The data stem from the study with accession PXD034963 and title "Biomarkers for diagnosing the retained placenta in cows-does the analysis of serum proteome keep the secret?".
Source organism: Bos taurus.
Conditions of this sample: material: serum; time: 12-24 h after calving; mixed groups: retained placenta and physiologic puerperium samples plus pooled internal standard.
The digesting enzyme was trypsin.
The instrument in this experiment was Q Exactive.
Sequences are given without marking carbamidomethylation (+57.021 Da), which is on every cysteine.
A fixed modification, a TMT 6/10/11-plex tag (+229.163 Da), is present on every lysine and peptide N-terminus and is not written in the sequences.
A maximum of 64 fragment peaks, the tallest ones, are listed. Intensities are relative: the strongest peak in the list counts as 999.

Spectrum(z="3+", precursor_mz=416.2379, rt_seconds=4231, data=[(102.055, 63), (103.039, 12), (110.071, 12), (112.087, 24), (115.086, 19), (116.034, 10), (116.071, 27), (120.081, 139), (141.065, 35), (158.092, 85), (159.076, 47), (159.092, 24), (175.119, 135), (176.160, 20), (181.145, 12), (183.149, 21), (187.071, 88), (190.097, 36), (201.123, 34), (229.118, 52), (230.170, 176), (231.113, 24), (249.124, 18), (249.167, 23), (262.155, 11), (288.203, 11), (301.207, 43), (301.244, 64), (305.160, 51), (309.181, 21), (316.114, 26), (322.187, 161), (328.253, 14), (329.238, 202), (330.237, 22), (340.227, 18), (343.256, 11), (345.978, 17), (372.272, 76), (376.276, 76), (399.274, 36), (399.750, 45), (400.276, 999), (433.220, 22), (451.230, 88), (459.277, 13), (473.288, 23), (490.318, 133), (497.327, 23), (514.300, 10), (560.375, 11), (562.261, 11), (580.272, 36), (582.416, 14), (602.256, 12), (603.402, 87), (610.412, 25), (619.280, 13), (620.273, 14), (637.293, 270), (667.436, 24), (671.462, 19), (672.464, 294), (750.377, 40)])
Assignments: 175.119 is y1 +R | 322.187 is y2 +F | 451.230 is y3 +E | 580.272 is y4 +E | 637.293 is y5 +G | 750.377 is y6 +L | 329.238 is b1 +V | 400.276 is b2 +A | 497.327 is b3 +P | 610.412 is b4 +L | 667.436 is b5 +G | 158.092 is y1-NH3 | 305.160 is y2-NH3 | 433.220 is y3-H2O | 562.261 is y4-H2O | 619.280 is y5-H2O | 620.273 is y5-NH3 | 301.244 is a1 | 582.416 is a4 | 159.076 is int GE-CO | 187.071 is int GE | 316.114 is int GEE | 102.055 is E immonium | 112.087 is R-NH3 immonium | 120.081 is F immonium | 230.170 is whole tag
Interpretation: VAPLGEEFR, probability 99%
Molecular formula: C54[13C]4H92N13[15N]O16
Theoretical neutral mass: 1245.6920 Da
Mass error: -0.1 ppm
Cleavages seen: 8 of 8
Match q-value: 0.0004
Source protein: Apolipoprotein A-I (APOA1, P15497)
Residues: 142-150
Organism: Bos taurus
Residues the ladder does not order: none